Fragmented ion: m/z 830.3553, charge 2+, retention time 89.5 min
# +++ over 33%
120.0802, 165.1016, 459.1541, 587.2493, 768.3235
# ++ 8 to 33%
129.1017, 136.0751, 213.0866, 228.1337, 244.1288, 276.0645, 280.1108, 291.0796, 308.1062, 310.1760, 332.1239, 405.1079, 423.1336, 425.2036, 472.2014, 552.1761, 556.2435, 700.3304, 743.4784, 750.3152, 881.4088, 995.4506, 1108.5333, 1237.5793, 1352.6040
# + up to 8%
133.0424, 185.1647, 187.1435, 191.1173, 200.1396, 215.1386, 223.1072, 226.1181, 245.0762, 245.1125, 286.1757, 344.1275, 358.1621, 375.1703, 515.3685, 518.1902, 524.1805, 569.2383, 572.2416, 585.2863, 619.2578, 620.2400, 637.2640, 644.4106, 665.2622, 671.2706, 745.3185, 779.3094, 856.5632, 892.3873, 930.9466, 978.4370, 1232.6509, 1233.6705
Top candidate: FC[Carbamidomethyl]DEINLPDMDKY
Certainty: 99%
Theoretical neutral mass: 1658.6956 Da | Precursor mass error: +0.2 ppm | Explained intensity: 75% | Backbone bonds with an ion: 10 of 12 | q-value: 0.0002 | Protein match: Cytoplasmic dynein 1 heavy chain 1 (DYNC1H1, Q14204) | Residues: 2662-2674 | Protein's organism: Homo sapiens | Measured neutral mass: 1658.696 Da
Ion assignments: 310.1760 -> y2+; 425.2036 -> y3+; 556.2435 -> y4+; 671.2706 -> y5+; 768.3235 -> y6+; 881.4088 -> y7+; 995.4506 -> y8+; 1108.5333 -> y9+; 1237.5793 -> y10+; 1352.6040 -> y11+; 308.1062 -> b2+; 423.1336 -> b3+; 552.1761 -> b4+; 665.2622 -> b5+; 779.3094 -> b6+; 892.3873 -> b7+; 750.3152 -> y6-H2O+; 280.1108 -> a2+; 524.1805 -> a4+; 637.2640 -> a5+; 200.1396 -> int IN-CO; 213.0866 -> int PD; 228.1337 -> int IN; 244.1288 -> int DK; 245.0762 -> int DE; 276.0645 -> int C[Carbamidomethyl]D; 344.1275 -> int PDM; 358.1621 -> int DEI; 375.1703 -> int MDK; 405.1079 -> int C[Carbamidomethyl]DE; 459.1541 -> int PDMD; 472.2014 -> int DEIN; 518.1902 -> int C[Carbamidomethyl]DEI; 587.2493 -> int PDMDK; 120.0802 -> immonium F; 133.0424 -> immonium C(cam); 136.0751 -> immonium Y

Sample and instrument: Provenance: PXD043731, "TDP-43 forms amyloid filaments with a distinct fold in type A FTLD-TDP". The sample under study is from Homo sapiens. For digestion, chymotrypsin was used. Fragmentation was carried out by HCD, with Orbitrap Eclipse as the instrument.